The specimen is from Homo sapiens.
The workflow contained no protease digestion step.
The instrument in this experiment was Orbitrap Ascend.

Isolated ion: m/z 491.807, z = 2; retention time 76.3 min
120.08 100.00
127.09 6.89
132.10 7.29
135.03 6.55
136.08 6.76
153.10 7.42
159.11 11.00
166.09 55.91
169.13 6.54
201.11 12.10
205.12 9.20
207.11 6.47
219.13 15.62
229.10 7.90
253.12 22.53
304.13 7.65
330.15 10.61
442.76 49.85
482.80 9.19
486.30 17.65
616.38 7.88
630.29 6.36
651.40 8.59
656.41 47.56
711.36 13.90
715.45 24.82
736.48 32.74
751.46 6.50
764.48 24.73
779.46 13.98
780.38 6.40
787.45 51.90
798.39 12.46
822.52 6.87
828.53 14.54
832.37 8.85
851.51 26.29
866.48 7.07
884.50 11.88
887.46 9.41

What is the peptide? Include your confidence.
GPLVRQISL (near certain)

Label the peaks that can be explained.
a2 127.09
y1 132.10
y2 219.13
p-H2O 2+ 482.80
y5 616.38
b6 651.40
y6 715.45
a7 736.48
b7 764.48
y7 828.53
b8 851.51

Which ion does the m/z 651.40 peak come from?
At m/z 651.40 the ion is b6, which denotes the first 6 residues (GPLVRQ), charge 1+.

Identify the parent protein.
Zinc finger protein 40 (HIVEP1, P15822), residues 1427 to 1435.